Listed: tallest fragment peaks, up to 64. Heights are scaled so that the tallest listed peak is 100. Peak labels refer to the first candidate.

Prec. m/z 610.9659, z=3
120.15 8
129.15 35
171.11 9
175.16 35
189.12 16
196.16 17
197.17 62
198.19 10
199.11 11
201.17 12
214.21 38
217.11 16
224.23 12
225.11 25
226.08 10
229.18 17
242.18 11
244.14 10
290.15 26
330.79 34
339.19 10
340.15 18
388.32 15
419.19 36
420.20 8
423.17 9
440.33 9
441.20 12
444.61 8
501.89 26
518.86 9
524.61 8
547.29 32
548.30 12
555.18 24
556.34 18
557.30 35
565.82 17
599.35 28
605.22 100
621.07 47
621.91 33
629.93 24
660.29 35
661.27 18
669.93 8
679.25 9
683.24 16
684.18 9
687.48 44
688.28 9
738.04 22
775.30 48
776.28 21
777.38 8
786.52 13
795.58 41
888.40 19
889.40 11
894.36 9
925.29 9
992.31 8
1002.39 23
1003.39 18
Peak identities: 175.16 (y1), 214.21 (a2), 225.11 (b2-NH3), 242.18 (b2), 290.15 (y2), 330.79 (y5^2+), 340.15 (b3-NH3), 388.32 (y6^2+), 419.19 (y3), 420.20 (y3 iso1), 441.20 (b4-NH3), 444.61 (y7^2+), 501.89 (y8^2+), 547.29 (y4), 548.30 (y4 iso1), 555.18 (b5-H2O), 565.82 (y9^2+), 605.22 (precursor-H2O^3+), 629.93 (y10^2+), 660.29 (y5), 661.27 (y5 iso1), 683.24 (b6-H2O), 684.18 (b6-H2O iso1), 687.48 (y11^2+), 738.04 (y12^2+), 775.30 (y6), 776.28 (y6 iso1), 795.58 (y13^2+), 888.40 (y7), 889.40 (y7 iso1), 1002.39 (y8), 1003.39 (y8 iso1)
Candidate: QLDTDQQNLDLKEDR (prob. 99%)
Mods: none; Calculated monoisotopic mass: 1829.8755 Da; Bonds covered: 13 of 14; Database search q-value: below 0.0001; Source protein: Inhibitor of growth protein (Dmel\CG7379, Q9VEF5); Species: Drosophila melanogaster; Neutral mass: 1829.876 Da; Stretches of unproven order: Q1-L2

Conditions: Organisms in this study: Drosophila melanogaster and Homo sapiens. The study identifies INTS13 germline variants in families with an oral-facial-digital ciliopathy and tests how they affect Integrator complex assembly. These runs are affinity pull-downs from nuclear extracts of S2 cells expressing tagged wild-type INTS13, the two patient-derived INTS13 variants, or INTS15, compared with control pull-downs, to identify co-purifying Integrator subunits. Sample details: strain: S2. The protease used was trypsin. The instrument was Orbitrap Fusion. Low-resolution MS/MS; allow 0.5 m/z on fragment masses.